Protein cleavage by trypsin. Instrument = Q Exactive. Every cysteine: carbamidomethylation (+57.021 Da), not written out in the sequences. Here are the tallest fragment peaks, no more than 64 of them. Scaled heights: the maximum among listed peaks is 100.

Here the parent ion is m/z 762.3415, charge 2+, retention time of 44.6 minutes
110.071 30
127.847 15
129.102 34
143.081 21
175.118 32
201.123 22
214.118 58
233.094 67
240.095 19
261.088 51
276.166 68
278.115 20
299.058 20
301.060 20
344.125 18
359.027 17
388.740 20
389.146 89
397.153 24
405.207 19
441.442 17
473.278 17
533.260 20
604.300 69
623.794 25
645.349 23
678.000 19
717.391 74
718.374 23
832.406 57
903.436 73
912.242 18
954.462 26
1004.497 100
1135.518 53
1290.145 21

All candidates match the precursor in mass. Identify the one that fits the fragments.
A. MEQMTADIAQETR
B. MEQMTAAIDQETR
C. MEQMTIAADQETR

A - MEQMTADIAQETR. Matched ions (b and y): 11 for A, 9 for B and 8 for C.

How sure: 99%
Peak identities:
175.118 y1 +R
276.166 y2 +T
405.207 y3 +E
533.260 y4 +Q
604.300 y5 +A
717.391 y6 +I
832.406 y7 +D
903.436 y8 +A
1004.497 y9 +T
1135.518 y10 +M
261.088 b2 +ME
389.146 b3 +Q
623.794 y11-NH3²⁺
233.094 a2